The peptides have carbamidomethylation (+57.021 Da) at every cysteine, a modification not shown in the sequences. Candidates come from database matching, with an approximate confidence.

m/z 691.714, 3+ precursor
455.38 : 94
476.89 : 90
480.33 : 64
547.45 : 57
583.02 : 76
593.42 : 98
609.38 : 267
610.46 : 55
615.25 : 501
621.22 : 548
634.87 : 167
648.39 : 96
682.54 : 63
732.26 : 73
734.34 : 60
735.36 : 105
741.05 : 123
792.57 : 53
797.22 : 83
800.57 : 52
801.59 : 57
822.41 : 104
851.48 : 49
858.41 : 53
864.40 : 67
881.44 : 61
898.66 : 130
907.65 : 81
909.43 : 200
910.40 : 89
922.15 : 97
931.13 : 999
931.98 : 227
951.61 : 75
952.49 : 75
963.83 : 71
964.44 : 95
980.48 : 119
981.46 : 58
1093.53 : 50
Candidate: VLPGILGGSADLASSNM[+15.9949]TLLK, toss-up or VLPGLLGGSADLASSNM[+15.9949]TLLK, toss-up
Measured neutral mass: 2072.120 Da
Peak labels (best match):
621.22,y_5
735.36,y_6
822.41,y_7
909.43,y_8
455.38,y_8 2+
741.05,y_15 2+
797.22,y_16 2+
931.13,y_19 2+
480.33,b_5
593.42,b_6
583.02,b_13 2+
800.57,b_17 2+
907.65,b_19 2+
964.44,b_20 2+
922.15,y_19-H2O 2+
898.66,b_19-H2O 2+
980.48,y_9 or b_11
910.40,y_8 iso1

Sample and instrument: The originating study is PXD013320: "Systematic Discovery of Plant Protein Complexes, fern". Sample: Ceratopteris richardii. Sample conditions: run type: fraction series; material: frond extract; extract: native extract, size exclusion chromatography. Digestion enzyme: trypsin. Instrument | Orbitrap Fusion. MS2 resolution: low (0.5 m/z tolerance).